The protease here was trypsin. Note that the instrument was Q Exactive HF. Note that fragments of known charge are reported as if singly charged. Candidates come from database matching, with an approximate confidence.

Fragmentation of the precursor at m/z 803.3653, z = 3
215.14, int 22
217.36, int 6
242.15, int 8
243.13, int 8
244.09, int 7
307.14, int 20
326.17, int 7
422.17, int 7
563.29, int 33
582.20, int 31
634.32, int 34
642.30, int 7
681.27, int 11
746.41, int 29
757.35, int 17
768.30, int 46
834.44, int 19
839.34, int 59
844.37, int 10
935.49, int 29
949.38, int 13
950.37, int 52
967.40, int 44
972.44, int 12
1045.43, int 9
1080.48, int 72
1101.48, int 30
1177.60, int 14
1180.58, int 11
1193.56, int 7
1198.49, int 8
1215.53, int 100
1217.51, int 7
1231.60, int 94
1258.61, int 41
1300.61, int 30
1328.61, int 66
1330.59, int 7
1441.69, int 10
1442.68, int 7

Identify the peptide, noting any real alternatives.
1. VADREGESQENIIQASVC(+57.02)DC(+57.02)K, 0.99

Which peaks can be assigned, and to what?
242.15 -> internal IQ | 244.09 -> internal EN | 307.14 -> y(2) | 422.17 -> y(3) | 582.20 -> y(4) | 681.27 -> y(5) | 757.35 -> b(7) | 768.30 -> y(6) | 839.34 -> y(7) | 949.38 -> y(8)-H2O | 950.37 -> y(8)-NH3 | 967.40 -> y(8) | 972.44 -> b(9) | 1080.48 -> y(9) | 1101.48 -> b(10) | 1193.56 -> y(10) | 1198.49 -> b(11)-NH3 | 1215.53 -> b(11) | 1300.61 -> a(12) | 1328.61 -> b(12) | 1441.69 -> b(13)

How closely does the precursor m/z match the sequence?
A theoretical m/z of 803.3654 puts the error at -0.1 ppm.

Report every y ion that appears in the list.
y2, y3, y4, y5, y6, y7, y8, y9 and y10.

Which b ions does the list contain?
b7, b9, b10, b11, b12 and b13.

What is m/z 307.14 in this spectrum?
m/z 307.14 corresponds to y(2), i.e. the last 2 residues (CK), charge 1+.